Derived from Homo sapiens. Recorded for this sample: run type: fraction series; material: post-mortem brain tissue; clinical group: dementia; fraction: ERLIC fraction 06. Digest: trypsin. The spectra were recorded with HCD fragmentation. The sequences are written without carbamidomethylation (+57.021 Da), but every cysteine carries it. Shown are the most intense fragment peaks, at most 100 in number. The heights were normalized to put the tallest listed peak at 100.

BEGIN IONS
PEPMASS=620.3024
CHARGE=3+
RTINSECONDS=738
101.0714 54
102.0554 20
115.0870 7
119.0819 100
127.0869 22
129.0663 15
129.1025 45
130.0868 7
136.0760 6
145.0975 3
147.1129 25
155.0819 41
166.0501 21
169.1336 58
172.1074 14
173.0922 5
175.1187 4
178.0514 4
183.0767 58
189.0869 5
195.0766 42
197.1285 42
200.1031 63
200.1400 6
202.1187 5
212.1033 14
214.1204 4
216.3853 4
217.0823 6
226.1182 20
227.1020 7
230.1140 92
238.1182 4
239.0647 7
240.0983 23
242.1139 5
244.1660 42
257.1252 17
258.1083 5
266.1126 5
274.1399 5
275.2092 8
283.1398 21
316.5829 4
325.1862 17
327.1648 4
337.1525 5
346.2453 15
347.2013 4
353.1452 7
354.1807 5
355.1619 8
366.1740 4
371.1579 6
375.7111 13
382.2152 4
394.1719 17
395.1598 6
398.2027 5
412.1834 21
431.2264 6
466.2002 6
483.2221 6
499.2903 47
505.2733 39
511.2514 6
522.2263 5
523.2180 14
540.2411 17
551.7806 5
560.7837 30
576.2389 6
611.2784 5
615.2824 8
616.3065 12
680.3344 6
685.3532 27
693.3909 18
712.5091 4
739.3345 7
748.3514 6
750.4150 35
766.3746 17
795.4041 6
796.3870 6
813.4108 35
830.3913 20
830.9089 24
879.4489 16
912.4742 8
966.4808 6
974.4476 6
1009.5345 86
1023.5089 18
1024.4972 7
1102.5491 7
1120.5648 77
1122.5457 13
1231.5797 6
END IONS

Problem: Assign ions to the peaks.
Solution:
- 101.07: immonium Q
- 102.06: immonium E
- 129.10: y1-H2O
- 130.09: y1-NH3
- 136.08: immonium Y
- 147.11: y1
- 172.11: a2
- 183.08: b2-NH3
- 200.10: b2
- 240.10: b3-NH3
- 242.11: int(PGS)
- 257.13: b3
- 275.21: y2
- 283.14: int(QGP)
- 337.15: b4-NH3
- 346.25: y3
- 347.20: y6++
- 354.18: b4
- 355.16: int(PQ(deam)Q)
- 371.16: int(PGSE)
- 375.71: y7++
- 412.18: int(QGPQ(deam))
- 431.23: y8-H2O++
- 466.20: b5-NH3
- 483.22: b5
- 551.78: y11-H2O++
- 560.78: y11++
- 611.28: b6
- 616.31: y12-NH3++
- 680.33: y13-NH3++
- 693.39: y6
- 739.33: b7
- 750.42: y7
- 830.39: y16++
- 879.45: y8
- 966.48: y9
- 1023.51: y10
- 1102.55: y11-H2O
- 1120.56: y11
- 1231.58: y12-NH3

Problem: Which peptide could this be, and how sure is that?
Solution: {"AQGPQ(deam)QQPGSEGPSYAKK": "85%", "AQGPQQ(deam)QPGSEGPSYAKK": "10%"}